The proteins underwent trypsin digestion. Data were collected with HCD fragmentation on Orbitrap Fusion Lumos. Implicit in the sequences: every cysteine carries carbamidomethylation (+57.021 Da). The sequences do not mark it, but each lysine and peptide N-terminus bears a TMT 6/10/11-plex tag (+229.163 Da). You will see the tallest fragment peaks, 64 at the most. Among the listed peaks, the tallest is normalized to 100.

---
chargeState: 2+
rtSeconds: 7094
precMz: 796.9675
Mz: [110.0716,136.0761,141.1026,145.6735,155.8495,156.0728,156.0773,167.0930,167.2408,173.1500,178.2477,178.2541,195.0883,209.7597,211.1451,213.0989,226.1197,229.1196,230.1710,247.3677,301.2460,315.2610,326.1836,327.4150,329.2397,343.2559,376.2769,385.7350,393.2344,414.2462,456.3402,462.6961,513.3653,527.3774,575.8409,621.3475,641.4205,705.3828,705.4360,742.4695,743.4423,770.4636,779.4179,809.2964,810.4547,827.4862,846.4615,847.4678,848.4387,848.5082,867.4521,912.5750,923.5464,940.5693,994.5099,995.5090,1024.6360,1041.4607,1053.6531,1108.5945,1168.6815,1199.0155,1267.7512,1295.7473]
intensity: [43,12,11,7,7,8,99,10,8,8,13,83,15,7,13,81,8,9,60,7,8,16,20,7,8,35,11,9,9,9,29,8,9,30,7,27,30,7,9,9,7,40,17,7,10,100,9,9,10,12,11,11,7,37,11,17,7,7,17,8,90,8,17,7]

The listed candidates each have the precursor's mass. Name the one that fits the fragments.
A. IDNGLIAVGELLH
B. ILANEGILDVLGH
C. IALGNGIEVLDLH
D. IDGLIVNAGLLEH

Answer: B

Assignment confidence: 0.99
Annotated peaks: 156.0773 y1, 213.0989 y2, 326.1836 y3, 343.2559 b1, 456.3402 b2, 527.3774 b3, 641.4205 b4, 770.4636 b5, 827.4862 b6, 940.5693 b7, 1053.6531 b8, 1168.6815 b9, 1267.7512 b10, 195.0883 y2-18, 810.4547 b6-17, 923.5464 b7-17, 315.2610 a1, 742.4695 a5, 912.5750 a7, 229.1196 internal LD, 110.0716 imm. H, 230.1710 cleaved tag